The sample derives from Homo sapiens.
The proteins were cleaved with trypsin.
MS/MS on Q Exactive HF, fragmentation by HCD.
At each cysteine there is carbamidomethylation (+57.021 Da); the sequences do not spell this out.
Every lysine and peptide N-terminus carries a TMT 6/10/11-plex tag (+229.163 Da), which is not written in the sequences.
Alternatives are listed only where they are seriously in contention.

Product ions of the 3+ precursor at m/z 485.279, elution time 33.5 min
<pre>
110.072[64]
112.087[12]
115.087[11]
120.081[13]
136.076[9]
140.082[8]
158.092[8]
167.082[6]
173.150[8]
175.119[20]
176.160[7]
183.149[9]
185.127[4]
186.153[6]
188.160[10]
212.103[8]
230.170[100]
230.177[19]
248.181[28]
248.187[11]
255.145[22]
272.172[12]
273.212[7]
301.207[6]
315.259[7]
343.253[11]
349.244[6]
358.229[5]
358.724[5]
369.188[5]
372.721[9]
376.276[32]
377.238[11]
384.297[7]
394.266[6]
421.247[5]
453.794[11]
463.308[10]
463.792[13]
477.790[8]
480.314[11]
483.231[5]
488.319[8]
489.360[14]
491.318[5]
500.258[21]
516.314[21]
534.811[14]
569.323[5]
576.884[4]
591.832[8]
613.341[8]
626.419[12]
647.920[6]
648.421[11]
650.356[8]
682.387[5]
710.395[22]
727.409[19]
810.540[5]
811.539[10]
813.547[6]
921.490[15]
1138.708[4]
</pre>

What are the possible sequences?
FRPNPLNNPR [very strong]

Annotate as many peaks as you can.
175.119: y1 +R | 272.172: y2 +P | 500.258: y4 +NN | 613.341: y5 +L | 710.395: y6 +P | 921.490: y8 +PN | 377.238: b1 +F | 372.721: b4^2 +RPN | 421.247: b5^2 +P | 477.790: b6^2 +L | 534.811: b7^2 +N | 591.832: b8^2 +N | 158.092: y1-NH3 | 255.145: y2-NH3 | 369.188: y3-NH3 | 483.231: y4-NH3 | 516.314: b2-NH3 | 727.409: b4-NH3 | 349.244: a1 | 112.087: Imm-R-NH3 | 120.081: Imm-F | 230.170: cleaved tag